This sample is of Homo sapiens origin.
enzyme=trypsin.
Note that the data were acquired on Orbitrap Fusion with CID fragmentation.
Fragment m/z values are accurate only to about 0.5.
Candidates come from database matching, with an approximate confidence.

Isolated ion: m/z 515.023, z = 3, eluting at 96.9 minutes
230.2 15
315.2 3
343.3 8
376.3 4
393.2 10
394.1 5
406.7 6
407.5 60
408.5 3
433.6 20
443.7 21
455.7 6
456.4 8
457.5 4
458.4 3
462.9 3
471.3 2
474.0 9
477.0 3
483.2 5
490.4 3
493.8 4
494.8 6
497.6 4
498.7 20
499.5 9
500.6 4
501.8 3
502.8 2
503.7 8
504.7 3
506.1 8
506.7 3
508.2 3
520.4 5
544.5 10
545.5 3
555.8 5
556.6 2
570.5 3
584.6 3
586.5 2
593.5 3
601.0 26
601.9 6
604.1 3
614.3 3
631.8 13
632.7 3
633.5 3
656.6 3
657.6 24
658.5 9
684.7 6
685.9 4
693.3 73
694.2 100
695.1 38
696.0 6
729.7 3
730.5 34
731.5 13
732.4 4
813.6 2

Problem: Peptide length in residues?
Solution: 8 residues.

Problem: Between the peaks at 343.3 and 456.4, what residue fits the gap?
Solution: Spacing 113.1 -> leucine or isoleucine (L/I), residue mass 113.1.

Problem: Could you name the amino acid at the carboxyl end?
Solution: Lysine [K].

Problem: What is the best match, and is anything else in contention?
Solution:
1. (+229.16)-LLK(+229.16)PISGK(+229.16) [99%]

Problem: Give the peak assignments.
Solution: 407.5: b3^2, 730.5: y5, 601.0: y7^2, 433.6: y2, 731.5: y5 13C, 544.5: y6^2, 343.3: b1, 503.7: b5-H2O^2, 456.4: b2, 520.4: y3, 376.3: y1, 813.6: b3

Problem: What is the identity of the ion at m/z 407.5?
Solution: The peak at m/z 407.5 is b3^2: the first 3 residues (LLK), charge 2+.

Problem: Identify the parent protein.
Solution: Histone-lysine N-methyltransferase NSD2 (NSD2, O96028), residues 310 to 317.